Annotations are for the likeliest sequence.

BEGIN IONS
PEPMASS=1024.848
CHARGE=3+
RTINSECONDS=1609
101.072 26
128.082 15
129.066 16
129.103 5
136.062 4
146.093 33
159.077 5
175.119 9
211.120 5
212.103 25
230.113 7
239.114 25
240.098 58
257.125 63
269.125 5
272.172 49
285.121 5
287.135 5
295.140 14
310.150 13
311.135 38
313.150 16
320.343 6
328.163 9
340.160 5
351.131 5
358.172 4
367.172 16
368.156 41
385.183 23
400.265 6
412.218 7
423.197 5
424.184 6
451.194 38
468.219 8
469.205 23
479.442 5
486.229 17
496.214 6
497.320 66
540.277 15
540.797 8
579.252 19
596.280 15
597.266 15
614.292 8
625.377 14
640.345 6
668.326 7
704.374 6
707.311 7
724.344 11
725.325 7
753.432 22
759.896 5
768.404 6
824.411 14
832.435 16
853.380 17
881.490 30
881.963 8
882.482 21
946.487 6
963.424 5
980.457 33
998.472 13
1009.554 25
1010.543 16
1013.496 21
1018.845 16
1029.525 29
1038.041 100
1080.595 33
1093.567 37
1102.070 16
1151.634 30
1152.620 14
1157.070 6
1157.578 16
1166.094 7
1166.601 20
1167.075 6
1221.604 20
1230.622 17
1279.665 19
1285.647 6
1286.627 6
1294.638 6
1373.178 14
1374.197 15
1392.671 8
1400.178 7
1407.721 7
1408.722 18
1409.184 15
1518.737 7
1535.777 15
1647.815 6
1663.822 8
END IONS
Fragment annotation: 101.072 a1 | 129.066 internal AG | 159.077 internal GT | 175.119 y1 | 212.103 internal TQ-H2O | 230.113 internal TQ | 239.114 b2-H2O | 240.098 b2-NH3 | 257.125 b2 | 269.125 internal GTQ-H2O | 272.172 y2 | 287.135 internal GTQ | 295.140 internal QPS-H2O | 310.150 b3-H2O | 311.135 b3-NH3 | 313.150 internal QPS | 328.163 b3 | 340.160 internal TQQ-H2O | 358.172 internal TQQ | 367.172 b4-H2O | 368.156 b4-NH3 | 385.183 b4 | 400.265 y3 | 412.218 internal PSQV | 468.219 b5-H2O | 469.205 b5-NH3 | 486.229 b5 | 497.320 y4 | 540.277 internal PSQVQ | 540.797 y9^2 | 596.280 b6-H2O | 597.266 b6-NH3 | 614.292 b6 | 625.377 y5 | 640.345 y11^2 | 704.374 y12^2 | 724.344 b7-H2O | 725.325 b7-NH3 | 753.432 y6 | 759.896 y13-NH3^2 | 768.404 y13^2 | 832.435 y14^2 | 853.380 b8-NH3 | 881.490 y7 | 881.963 y15^2 | 980.457 b9-H2O | 998.472 b9 | 1009.554 y8 | 1018.845 p-H2O^3 | 1029.525 y18-NH3^2 | 1038.041 y18^2 | 1080.595 y9 | 1093.567 y19-NH3^2 | 1102.070 y19^2 | 1151.634 y10 | 1157.578 y20-NH3^2 | 1166.094 y20^2 | 1166.601 y20^2+i | 1221.604 y21-NH3^2 | 1279.665 y11 | 1285.647 y22-NH3^2 | 1373.178 y24^2 | 1392.671 b13-NH3 | 1400.178 y25-NH3^2 | 1407.721 y12 | 1408.722 y25^2 | 1535.777 y13 | 1647.815 b15-H2O
Peptide: QQAGTQQQQPSQVQQQQAAQQQQPKPR
Chance of being right: 99%
Mods: none
Theoretical neutral mass: 3071.5245 Da
Intensity explained: 79%
Backbone bonds with an ion: 23 of 26
From protein: Fragile X messenger ribonucleoprotein 1 homolog (Fmr1, Q9NFU0)
Measured neutral mass: 3071.522 Da
Stretches of unproven order: P10-Q12

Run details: Species: Drosophila melanogaster. Protease used: trypsin. Instrument = Q Exactive; fragmentation = HCD.